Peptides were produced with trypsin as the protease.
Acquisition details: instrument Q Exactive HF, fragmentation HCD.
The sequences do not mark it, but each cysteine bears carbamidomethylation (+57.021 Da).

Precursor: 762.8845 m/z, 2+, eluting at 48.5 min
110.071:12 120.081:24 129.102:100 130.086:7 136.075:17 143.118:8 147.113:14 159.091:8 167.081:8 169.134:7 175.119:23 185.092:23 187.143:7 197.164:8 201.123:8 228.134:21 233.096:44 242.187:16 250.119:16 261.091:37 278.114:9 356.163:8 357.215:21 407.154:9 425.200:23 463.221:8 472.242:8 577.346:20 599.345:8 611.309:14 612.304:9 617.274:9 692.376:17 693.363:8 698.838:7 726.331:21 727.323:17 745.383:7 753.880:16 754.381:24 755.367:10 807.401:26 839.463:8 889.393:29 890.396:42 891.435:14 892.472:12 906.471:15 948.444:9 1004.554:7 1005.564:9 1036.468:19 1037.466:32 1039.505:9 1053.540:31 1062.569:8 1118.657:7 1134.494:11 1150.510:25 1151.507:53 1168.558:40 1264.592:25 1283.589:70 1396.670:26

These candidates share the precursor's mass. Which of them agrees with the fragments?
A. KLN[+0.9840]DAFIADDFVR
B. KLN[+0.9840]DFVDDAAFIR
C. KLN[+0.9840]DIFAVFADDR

It's B: KLN[+0.9840]DFVDDAAFIR. Compare the matched b and y ions: 9 for A, 14 for B and 9 for C.

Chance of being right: 99%
Fragment assignments: 175.119: y1, 577.346: y5, 692.376: y6, 807.401: y7, 906.471: y8, 1053.540: y9, 1168.558: y10, 1283.589: y11, 1396.670: y12, 698.838: y12^2, 242.187: b2, 357.215: b3, 472.242: b4, 948.444: b8, 753.880: prec-H2O^2, 754.381: prec-NH3^2, 120.081: Imm-F